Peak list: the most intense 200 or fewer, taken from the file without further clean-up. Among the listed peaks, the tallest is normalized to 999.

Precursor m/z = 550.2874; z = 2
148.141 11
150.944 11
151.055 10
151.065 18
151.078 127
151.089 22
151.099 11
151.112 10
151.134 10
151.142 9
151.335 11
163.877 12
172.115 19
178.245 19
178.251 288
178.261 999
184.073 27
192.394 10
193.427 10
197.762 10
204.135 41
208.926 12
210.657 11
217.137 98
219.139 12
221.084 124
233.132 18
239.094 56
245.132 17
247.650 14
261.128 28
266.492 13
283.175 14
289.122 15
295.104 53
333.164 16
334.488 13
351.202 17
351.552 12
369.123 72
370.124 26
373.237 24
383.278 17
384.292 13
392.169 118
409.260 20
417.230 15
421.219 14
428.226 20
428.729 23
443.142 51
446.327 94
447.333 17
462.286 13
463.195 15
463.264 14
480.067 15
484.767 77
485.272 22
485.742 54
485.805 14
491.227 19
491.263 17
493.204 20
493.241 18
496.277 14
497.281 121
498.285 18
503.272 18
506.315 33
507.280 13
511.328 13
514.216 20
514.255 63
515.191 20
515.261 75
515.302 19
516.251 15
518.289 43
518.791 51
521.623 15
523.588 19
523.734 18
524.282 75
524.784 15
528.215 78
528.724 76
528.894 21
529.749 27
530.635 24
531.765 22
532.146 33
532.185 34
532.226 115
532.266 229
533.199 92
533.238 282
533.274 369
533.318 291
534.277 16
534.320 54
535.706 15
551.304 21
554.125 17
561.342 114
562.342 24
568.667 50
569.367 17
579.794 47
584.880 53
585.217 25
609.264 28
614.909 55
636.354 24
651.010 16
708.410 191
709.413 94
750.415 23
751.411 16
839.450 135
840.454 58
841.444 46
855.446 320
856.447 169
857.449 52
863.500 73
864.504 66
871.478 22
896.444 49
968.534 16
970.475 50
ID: MIM[+15.9949]FPLFGK
Estimated probability: 99%
Modifications: oxidation on M3
Formula: C53H82N10O11S2
Mass error: -0.3 ppm
Matched intensity: 21%
Cleavages seen: 6 of 8
Protein's organism: Homo sapiens
Measured neutral mass: 1098.560 Da
Order not shown by the fragments: P5-L6, G8-K9
Labelled peaks:
204.135 → y2
217.137 → a2
245.132 → b2
351.202 → y3
392.169 → b3
428.226 → y7^2
484.767 → y8^2
485.272 → y8^2+i
518.289 → precursor-CH4SO^2
518.791 → precursor-CH4SO^2+i
561.342 → y5
562.342 → y5+i
708.410 → y6
709.413 → y6+i
855.446 → y7
856.447 → y7+i
857.449 → y7+2i
896.444 → b7
968.534 → y8

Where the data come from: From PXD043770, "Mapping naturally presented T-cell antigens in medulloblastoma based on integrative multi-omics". The material is from Homo sapiens. Recorded for this sample: material: brain tumor tissue; clinical group: medulloblastoma; extract: HLA class I immunoprecipitation (W6/32). Peptides analyzed as is, no protease digest. Instrument: Orbitrap Fusion Lumos (fragmentation by CID).